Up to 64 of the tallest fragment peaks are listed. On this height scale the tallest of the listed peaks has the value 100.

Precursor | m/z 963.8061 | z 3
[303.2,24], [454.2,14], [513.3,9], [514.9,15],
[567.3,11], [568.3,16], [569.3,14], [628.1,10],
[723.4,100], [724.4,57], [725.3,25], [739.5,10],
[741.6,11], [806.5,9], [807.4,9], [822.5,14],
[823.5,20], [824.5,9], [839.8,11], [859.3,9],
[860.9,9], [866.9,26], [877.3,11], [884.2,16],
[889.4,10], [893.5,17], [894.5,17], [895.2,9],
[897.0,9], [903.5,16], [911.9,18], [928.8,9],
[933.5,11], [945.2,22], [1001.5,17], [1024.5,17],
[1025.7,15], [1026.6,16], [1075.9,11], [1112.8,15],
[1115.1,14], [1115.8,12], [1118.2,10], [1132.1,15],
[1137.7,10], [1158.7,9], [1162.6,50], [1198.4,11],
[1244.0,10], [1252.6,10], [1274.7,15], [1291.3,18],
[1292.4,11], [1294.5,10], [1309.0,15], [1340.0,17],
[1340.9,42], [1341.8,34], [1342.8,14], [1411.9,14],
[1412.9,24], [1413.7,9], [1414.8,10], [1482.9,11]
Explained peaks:
m/z 724.4: y6
m/z 725.3: y6 iso1
m/z 945.2: y18(2+)
m/z 823.5: y7
m/z 894.5: y8
m/z 1340.0: y25(2+)
m/z 1001.5: b9
m/z 1132.1: b22(2+)
m/z 567.3: b5
m/z 1252.6: y12
m/z 739.5: b7
m/z 1158.7: b23-18(2+)
m/z 513.3: y9(2+)
m/z 824.5: y7 iso1
Call: IPVWAGDYVLSDYGTGAVMAVPAHDQ(deam)R
Match confidence: 0.65
Alternatives: none of these (confidence 0.35)

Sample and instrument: Organism(s): Cutibacterium granulosum DSM 20700. The peptides result from digestion with trypsin. These are CID spectra acquired on Orbitrap Fusion Lumos. Expect fragment mass errors of up to 0.5 m/z.